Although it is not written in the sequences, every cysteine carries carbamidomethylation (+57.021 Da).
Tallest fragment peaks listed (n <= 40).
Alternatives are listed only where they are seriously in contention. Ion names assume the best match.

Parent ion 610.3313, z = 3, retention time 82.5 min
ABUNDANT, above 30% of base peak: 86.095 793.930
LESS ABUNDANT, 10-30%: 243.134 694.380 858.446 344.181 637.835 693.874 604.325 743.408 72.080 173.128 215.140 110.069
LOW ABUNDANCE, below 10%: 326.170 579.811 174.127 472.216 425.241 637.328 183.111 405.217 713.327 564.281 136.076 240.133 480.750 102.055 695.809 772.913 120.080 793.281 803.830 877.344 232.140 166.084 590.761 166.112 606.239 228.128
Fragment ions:
- Imm-L/I, 86.095
- y15^2+, 793.930
- b2, 243.134
- y13^2+ isotope, 694.380
- y16^2+, 858.446
- b3, 344.181
- y13^2+, 693.874
- prec-H2O^3+, 604.325
- y14^2+, 743.408
- Imm-V, 72.080
- a2, 215.140
- b3-H2O, 326.170
- y11^2+, 579.811
- b4-H2O, 425.241
- y12^2+, 637.328
- y9^2+, 480.750
- Imm-E, 102.055
- y2^2+, 166.112
Putative IDs: {"IETVLDVVGLSDAADRR": "99%"}
Mods: none; Calculated mass: 1827.9690 Da; Matched intensity: 68%; Backbone bonds with an ion: 8 of 16; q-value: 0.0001; Stretches of unproven order: G9-D15

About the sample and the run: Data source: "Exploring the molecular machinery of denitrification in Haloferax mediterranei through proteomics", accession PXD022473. The sample was taken from Haloferax mediterranei ATCC 33500. Recorded for this sample: strain: R-4 (ATCC 33500); material: membrane fraction (detergent micelles); genotype: wild type; treatment: anaerobic with 50 mM nitrate (denitrifying); time: 6 days anaerobic incubation; medium: 20% salt water with 0.5% yeast extract; extract: Triton X-100 solubilised membrane proteins; method: reversed-phase peptide LC, positive ESI QTOF, Auto MS/MS. The protease used was trypsin. Precursors were fragmented using CID.